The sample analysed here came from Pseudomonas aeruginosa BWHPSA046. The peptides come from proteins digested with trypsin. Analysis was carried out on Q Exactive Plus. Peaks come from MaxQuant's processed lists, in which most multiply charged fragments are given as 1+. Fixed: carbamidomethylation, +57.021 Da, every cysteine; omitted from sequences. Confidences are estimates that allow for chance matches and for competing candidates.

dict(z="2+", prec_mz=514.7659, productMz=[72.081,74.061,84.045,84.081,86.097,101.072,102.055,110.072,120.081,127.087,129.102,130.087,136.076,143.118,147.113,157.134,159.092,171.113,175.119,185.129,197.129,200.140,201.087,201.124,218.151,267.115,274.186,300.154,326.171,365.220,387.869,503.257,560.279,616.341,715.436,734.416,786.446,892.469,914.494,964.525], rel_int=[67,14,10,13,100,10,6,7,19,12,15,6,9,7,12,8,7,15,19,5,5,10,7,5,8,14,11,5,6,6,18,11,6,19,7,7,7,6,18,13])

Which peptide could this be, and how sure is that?
1) M[Oxidation]FQQLFAK - very high, 99%

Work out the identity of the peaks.
- 147.11: y1
- 218.15: y2
- 365.22: y3
- 734.42: y6
- 129.10: y1-H2O
- 130.09: y1-NH3
- 200.14: y2-H2O
- 201.12: y2-NH3
- 267.12: a2
- 84.05: immonium Q-NH3
- 84.08: immonium K-NH3
- 86.10: immonium L/I
- 101.07: immonium Q
- 120.08: immonium F

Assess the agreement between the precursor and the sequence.
The calculated m/z is 514.7653, so the error is +1.1 ppm.